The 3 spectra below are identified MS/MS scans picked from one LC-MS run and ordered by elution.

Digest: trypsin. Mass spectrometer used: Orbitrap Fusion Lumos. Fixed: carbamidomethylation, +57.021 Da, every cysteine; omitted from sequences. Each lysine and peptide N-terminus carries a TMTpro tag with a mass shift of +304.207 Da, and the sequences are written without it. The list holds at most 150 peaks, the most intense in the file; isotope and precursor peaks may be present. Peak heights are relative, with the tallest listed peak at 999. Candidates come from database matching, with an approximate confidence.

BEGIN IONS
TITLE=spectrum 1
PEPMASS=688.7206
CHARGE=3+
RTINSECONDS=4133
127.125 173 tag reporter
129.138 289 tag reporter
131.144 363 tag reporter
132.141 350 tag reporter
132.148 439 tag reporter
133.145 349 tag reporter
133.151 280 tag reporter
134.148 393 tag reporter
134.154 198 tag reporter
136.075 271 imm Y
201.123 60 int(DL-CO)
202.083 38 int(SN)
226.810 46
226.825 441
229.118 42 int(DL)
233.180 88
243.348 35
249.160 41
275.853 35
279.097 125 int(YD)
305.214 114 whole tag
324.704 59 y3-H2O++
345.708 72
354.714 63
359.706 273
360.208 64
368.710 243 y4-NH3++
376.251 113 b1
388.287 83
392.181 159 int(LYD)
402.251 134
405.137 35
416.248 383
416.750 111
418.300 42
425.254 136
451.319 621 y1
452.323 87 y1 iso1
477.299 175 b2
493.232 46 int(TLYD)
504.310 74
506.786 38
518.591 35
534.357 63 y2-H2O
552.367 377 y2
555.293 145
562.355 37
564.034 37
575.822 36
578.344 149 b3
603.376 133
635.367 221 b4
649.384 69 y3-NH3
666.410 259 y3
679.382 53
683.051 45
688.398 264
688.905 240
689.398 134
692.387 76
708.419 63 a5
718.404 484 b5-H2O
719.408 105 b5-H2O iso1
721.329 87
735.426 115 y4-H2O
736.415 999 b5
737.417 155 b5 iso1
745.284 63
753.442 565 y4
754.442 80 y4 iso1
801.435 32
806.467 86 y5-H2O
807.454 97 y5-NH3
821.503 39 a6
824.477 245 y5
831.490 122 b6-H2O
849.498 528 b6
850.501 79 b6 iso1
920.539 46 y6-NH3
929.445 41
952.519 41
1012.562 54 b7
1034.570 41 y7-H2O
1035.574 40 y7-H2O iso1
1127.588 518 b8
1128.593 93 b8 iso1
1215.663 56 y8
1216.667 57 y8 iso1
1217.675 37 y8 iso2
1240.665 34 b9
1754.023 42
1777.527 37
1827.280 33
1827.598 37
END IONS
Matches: {"ATTGTLYDLASNTK": "99%"}
Formula: C78[13C]14H152N18[15N]4O30
Precursor error: +0.2 ppm
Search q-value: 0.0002

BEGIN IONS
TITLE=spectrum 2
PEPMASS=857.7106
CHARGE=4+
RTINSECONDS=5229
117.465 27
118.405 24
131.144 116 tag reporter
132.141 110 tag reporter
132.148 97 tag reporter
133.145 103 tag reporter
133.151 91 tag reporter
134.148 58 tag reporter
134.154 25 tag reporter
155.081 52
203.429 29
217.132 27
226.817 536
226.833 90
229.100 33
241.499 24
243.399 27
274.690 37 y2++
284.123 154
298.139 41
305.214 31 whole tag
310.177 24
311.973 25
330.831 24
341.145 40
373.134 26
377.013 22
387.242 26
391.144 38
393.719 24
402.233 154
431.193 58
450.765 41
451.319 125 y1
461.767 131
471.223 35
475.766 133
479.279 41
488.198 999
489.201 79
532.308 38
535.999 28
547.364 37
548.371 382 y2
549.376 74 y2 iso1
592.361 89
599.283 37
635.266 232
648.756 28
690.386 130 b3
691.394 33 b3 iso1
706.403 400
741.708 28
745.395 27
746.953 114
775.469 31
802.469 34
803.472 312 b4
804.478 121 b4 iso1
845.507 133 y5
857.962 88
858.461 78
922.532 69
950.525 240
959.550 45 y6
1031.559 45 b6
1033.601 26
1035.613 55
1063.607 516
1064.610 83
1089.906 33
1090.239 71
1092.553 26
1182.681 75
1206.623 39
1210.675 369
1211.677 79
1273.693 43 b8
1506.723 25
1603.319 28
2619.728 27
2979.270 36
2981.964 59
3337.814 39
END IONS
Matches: {"WQALPMLEQPVAAGEM[+15.9949]SPVINPAEPK": "90%"}
Formula: C142[13C]14H249N33[15N]4O44S2
Precursor error: -1.3 ppm
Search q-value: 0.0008

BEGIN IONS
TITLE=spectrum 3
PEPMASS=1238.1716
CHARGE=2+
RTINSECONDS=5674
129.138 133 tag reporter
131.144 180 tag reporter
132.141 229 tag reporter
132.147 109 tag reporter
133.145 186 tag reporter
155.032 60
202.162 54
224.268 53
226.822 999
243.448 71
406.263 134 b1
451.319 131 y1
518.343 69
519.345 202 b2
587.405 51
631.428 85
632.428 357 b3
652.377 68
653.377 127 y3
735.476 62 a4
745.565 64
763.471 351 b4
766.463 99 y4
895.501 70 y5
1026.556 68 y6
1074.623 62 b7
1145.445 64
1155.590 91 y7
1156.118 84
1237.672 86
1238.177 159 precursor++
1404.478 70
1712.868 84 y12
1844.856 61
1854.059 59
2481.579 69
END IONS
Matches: {"TIIMPVDVFEMELSDK": "99%"}
Formula: C99[13C]14H185N19[15N]4O33S2
Precursor error: -0.5 ppm
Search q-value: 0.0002